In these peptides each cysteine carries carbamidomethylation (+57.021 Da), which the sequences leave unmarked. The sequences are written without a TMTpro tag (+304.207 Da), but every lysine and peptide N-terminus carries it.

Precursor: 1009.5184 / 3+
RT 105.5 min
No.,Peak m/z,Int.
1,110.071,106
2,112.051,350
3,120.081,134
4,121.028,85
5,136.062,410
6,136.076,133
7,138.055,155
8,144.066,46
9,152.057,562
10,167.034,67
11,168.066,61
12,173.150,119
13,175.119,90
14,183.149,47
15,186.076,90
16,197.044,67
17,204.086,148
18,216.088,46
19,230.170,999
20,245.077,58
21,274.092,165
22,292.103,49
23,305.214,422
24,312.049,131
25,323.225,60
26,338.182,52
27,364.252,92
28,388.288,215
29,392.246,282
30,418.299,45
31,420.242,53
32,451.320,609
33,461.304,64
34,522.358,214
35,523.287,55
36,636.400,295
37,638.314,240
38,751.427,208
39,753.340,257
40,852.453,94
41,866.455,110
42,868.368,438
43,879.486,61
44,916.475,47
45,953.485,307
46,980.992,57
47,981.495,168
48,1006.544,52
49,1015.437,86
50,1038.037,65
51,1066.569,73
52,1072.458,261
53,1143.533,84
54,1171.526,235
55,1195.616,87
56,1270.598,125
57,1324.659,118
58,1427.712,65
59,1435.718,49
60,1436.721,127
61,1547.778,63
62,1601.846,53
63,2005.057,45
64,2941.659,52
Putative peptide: SMDDDFGVVKEEISDDNAK, near certain, 99%
Formula: C111[13C]21H211N25[15N]6O46S
Theoretical neutral mass: 3025.5372 Da
Precursor error: -1.3 ppm
Explained intensity: 47%
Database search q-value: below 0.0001
Species: Homo sapiens
Precursor neutral mass: 3025.533 Da
Order not shown by the fragments: none
Assigned peaks: {"451.320": "y(1)", "522.358": "y(2)", "636.400": "y(3)", "751.427": "y(4)", "866.455": "y(5)", "953.485": "y(6)", "1066.569": "y(7)", "1195.616": "y(8)", "1324.659": "y(9)", "392.246": "b(1)", "523.287": "b(2)", "638.314": "b(3)", "753.340": "b(4)", "868.368": "b(5)", "1015.437": "b(6)", "1072.458": "b(7)", "1171.526": "b(8)", "1270.598": "b(9)", "916.475": "b(11)²⁺", "980.992": "b(12)²⁺", "364.252": "a(1)", "1143.533": "a(8)", "120.081": "imm. F", "305.214": "intact tag"}

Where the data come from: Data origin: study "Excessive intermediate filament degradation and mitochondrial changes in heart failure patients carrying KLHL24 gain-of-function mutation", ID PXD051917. Species: Homo sapiens. The digestion used trypsin. Recorded with HCD fragmentation (instrument: Orbitrap Exploris 480).